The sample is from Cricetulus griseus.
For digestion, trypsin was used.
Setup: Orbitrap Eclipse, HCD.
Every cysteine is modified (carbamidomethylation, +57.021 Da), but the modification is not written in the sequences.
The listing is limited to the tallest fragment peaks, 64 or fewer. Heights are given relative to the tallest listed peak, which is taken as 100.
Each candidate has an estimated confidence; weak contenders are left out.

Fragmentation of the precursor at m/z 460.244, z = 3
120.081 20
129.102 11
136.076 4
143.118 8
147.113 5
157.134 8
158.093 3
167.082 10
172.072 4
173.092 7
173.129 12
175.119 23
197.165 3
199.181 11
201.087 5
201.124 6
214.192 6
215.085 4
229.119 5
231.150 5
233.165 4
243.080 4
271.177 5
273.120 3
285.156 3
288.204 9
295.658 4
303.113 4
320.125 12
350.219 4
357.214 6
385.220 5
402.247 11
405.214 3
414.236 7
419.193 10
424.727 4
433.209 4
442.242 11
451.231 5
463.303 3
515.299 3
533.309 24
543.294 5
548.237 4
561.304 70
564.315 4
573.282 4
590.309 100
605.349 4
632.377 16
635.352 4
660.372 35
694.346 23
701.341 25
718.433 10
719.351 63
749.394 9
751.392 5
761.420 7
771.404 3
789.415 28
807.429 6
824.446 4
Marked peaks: y1 +R = 175.119; y2 +I = 288.204; y3 +N = 402.247; y5 +MG = 590.309; y5++ = 295.658; y6 +E = 719.351; b3 +KID = 357.214; b4 +G = 414.236; b5 +F = 561.304; b6 +V = 660.372; b7 +E = 789.415; y1-NH3 = 158.093; y2-NH3 = 271.177; y3-NH3 = 385.220; y4-NH3 = 442.242; y5-NH3 = 573.282; y6-H2O = 701.341; b5-H2O = 543.294; b7-H2O = 771.404; a2 = 214.192; a5 = 533.309; a6 = 632.377; a7 = 761.420; GN internal = 172.072; ID-CO internal = 201.124; ID internal = 229.119; GNI internal = 285.156; MGN internal = 303.113; DGF internal = 320.125; DGFV internal = 419.193; IDGF internal = 433.209; imm. F = 120.081
Proposed peptide: KIDGFVEMGNIR (0.99)
Mods: none
Bond coverage: 8 of 11
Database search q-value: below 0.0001
Neutral mass: 1377.710 Da
Order not shown by the fragments: K1-D3, M8-G9